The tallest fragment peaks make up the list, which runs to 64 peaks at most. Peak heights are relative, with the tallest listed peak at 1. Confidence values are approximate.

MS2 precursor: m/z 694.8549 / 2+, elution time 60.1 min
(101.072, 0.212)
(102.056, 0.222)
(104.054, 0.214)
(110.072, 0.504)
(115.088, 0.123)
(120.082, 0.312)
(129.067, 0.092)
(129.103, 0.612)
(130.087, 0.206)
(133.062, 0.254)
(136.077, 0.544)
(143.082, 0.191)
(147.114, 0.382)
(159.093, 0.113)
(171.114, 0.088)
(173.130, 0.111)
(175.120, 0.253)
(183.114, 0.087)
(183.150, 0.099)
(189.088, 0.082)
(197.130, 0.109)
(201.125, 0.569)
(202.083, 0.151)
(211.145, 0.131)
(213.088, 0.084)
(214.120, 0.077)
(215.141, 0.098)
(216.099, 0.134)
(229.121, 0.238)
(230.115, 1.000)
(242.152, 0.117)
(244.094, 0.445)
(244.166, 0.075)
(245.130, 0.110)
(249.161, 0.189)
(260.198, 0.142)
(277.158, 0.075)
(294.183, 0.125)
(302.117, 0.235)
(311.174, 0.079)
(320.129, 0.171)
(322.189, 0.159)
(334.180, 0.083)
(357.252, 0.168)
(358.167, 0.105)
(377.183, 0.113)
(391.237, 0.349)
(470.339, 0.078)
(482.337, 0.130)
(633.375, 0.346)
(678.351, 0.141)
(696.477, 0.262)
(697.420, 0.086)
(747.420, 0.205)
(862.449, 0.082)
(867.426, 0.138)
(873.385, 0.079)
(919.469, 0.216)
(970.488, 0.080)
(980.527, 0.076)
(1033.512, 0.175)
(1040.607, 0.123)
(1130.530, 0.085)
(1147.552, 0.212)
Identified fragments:
| m/z | ion |
|---|---|
| 175.120 | y1 |
| 322.189 | y2 |
| 633.375 | y5 |
| 747.420 | y6 |
| 862.449 | y7 |
| 919.469 | y8 |
| 1033.512 | y9 |
| 1147.552 | y10 |
| 143.082 | b2 |
| 242.152 | b3 |
| 1130.530 | y10-NH3 |
| 115.088 | a2 |
| 120.082 | F immonium |
Rank 1: AAVNNGDNPTLFR [confident]
Calculated monoisotopic mass: 1387.6844 Da
Mass error: +7.8 ppm
Matched intensity: 20%
Backbone bonds with an ion: 9 of 12
Species: Candida albicans
Residues the ladder does not order: P9-L11

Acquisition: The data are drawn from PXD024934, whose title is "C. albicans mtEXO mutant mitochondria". The sample was sourced from Candida albicans. The study examines how loss of the main mitochondrial RNA-degrading complex (mtEXO) changes the mitochondrial proteome of Candida albicans. Proteins from mitochondria isolated from mutant and control strains were compared by LC-MS/MS. The digesting enzyme was trypsin. Peptides were fragmented with HCD and the spectra were recorded on LTQ Orbitrap Elite.